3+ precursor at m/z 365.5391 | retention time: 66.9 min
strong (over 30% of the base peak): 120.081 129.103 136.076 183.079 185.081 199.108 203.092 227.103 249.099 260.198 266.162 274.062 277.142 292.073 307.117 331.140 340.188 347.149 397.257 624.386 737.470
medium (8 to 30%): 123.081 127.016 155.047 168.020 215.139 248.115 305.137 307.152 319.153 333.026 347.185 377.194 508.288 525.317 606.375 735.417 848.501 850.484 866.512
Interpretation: MPELVQHKL
Probability: 99%
Mods: none | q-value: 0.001 | Protein: Cytoskeleton-associated protein 5 (CKAP5, Q14008) | Precursor neutral mass: 1093.595 Da
Peaks accounted for: 260.20 = y2; 397.26 = y3; 508.29 = y4-NH3; 525.32 = y4; 624.39 = y5; 737.47 = y6; 848.50 = y7-H2O; 866.51 = y7

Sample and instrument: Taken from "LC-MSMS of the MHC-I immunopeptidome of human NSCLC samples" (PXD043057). Material from Homo sapiens was analysed. Sample conditions: material: lung tumor tissue; clinical group: non-small cell lung carcinoma; extract: MHC class I immunoprecipitation (W6/32), eluted peptides. Note that the peptides were measured with no protease digestion. Tandem mass spectra were obtained on orbitrap.